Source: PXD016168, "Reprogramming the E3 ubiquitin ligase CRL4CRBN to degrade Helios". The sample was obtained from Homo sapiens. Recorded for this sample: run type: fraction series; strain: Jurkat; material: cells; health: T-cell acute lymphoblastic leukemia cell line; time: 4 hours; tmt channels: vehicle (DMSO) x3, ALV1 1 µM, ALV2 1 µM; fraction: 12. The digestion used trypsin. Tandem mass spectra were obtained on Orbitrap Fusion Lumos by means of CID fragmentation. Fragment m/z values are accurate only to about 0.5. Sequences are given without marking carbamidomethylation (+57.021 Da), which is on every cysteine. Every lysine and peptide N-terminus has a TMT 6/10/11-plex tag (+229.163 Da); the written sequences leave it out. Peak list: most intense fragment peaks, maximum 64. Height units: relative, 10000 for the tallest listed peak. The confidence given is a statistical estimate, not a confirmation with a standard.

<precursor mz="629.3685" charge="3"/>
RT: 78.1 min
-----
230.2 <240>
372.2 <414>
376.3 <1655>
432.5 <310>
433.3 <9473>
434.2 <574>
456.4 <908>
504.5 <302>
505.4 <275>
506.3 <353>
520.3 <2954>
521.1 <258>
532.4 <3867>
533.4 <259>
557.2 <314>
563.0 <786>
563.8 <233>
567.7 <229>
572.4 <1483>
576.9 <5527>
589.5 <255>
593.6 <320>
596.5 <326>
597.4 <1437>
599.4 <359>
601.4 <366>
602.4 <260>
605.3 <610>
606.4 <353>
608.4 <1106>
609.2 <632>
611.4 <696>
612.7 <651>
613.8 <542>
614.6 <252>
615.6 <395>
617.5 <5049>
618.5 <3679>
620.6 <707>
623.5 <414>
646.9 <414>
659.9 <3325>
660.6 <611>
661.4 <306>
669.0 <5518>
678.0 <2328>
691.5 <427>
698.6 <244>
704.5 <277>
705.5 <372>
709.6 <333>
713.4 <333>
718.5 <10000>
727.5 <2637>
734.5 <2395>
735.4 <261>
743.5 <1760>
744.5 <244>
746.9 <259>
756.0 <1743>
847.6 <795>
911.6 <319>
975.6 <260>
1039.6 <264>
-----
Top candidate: THFQPAQLTTVGK
Match probability: 0.99
Modifications: only the fixed ones; Theoretical neutral mass: 1885.0827 Da; Explained intensity: 67%; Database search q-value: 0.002; Protein: Adenylosuccinate lyase (ADSL, P30566); Termini: one end was not made by the enzyme
Peak labels: 376.3 -> y1; 433.3 -> y2; 532.4 -> y3; 734.5 -> y5; 847.6 -> y6; 975.6 -> y7; 572.4 -> y9^2; 743.5 -> b4; 911.6 -> b6; 456.4 -> b6^2; 1039.6 -> b7; 520.3 -> b7^2; 576.9 -> b8^2; 678.0 -> b10^2; 727.5 -> b11^2; 756.0 -> b12^2; 597.4 -> b3-H2O; 669.0 -> b10-H2O^2; 718.5 -> b11-H2O^2; 434.2 -> y2 isotope; 533.4 -> y3 isotope; 735.4 -> y5 isotope; 744.5 -> b4 isotope